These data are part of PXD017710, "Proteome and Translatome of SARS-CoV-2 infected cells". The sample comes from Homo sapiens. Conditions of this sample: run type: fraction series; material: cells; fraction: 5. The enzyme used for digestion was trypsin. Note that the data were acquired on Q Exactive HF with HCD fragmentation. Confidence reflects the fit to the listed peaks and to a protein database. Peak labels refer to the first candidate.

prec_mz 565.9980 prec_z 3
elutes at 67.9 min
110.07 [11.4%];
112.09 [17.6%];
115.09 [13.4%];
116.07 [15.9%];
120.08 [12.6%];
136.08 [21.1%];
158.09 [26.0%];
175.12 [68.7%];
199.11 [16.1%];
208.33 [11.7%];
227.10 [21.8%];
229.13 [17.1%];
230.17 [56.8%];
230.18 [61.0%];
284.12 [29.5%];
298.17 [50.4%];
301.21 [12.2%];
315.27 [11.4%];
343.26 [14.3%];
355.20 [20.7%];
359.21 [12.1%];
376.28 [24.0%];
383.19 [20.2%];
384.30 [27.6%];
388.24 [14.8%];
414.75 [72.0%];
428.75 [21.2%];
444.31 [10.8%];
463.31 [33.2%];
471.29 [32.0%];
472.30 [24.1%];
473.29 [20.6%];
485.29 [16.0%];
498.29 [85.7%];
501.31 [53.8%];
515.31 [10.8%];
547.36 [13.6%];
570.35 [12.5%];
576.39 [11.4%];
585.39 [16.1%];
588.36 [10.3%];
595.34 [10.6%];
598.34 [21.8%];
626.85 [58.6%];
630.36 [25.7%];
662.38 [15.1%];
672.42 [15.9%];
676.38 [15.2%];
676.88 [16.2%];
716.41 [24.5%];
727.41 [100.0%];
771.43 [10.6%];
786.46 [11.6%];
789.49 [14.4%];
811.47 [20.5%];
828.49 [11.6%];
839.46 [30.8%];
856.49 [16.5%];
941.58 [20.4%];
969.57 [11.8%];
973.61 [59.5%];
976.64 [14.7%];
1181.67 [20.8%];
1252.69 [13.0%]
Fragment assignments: 175.12 y1+ +R, 501.31 y5+, 630.36 y6+ +E, 727.41 y7+ +P, 1181.67 y11+, 359.21 b1+ +(+229.16)-E, 515.31 b2+ +R, 856.49 b5+ +PPF, 428.75 b5++, 969.57 b6+ +I, 485.29 b6++, 598.34 b8++ +PE, 1252.69 b9+ +G, 626.85 b9++, 676.38 b10++ +V, 158.09 y1-NH3+, 229.13 y2-NH3+, 498.29 b2-NH3+, 595.34 b3-NH3+, 298.17 b3-NH3++, 839.46 b5-NH3+, 828.49 a5+, 941.58 a6+, 199.11 int. PE-CO, 227.10 int. PE, 284.12 int. PEG, 383.19 int. PEGV, 112.09 Imm-R-NH3, 120.08 Imm-F, 230.17 tag ion, 676.88 b10++ iso1
Leading candidate: (+229.16)-ERPPFIPEGVVAR - confident, 99%
Calculated monoisotopic mass: 1694.9671 Da | Precursor error: +3.0 ppm | Intensity explained: 56% | Bonds covered: 9 of 12 | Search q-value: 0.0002 | Species: Homo sapiens | Order taken from the database: P3-F5, V11-A12